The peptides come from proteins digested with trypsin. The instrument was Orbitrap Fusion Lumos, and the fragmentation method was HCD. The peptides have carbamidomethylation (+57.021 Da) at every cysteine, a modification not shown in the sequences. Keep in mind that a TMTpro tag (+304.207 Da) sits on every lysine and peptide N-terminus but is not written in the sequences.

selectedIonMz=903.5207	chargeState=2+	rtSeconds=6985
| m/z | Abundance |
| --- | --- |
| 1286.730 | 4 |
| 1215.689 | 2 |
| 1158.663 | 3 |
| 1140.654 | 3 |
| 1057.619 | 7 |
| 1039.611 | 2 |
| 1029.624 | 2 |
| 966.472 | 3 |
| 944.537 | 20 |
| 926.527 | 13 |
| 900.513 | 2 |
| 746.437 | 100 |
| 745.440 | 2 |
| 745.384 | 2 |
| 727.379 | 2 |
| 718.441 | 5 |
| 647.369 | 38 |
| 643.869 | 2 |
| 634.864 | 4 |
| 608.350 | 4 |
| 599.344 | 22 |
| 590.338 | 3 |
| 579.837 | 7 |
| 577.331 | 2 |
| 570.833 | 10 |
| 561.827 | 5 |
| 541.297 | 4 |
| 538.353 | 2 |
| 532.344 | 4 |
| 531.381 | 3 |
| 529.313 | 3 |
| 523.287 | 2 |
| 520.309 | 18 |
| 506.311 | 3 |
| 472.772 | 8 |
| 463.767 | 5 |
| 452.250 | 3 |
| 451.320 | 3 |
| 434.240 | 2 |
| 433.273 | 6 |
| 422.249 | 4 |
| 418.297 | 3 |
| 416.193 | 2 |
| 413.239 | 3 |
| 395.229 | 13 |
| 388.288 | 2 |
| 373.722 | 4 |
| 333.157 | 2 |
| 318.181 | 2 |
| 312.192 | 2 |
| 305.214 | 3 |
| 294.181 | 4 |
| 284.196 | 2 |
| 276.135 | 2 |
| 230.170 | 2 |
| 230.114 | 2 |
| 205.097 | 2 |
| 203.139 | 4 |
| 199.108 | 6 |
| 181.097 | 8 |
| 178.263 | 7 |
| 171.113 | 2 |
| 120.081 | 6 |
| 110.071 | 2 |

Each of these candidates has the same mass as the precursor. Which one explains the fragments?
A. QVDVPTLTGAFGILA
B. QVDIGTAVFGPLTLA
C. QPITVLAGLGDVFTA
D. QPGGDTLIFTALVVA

A, i.e. QVDVPTLTGAFGILA. Matched b and y ions by option: 11 for A, 4 for B, 1 for C and 1 for D.

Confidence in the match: 99%
Marked peaks:
120.081	imm. F
171.113	int(GI)
181.097	int(PT-H2O)
199.108	int(PT)
203.139	y2
205.097	int(FG)
230.114	int(TGA)
276.135	int(GAF)
284.196	int(GIL)
294.181	int(PTL-H2O)
305.214	whole tag
312.192	int(PTL)
318.181	int(FGI)
333.157	int(GAFG)
413.239	int(PTLT)
433.273	b1
520.309	y5
532.344	b2
541.297	int(PTLTGA)
647.369	b3
718.441	a4
746.437	b4
926.527	b6-H2O
944.537	b6
1029.624	a7
1039.611	b7-H2O
1057.619	b7
1140.654	b8-H2O
1158.663	b8
1215.689	b9
1286.730	b10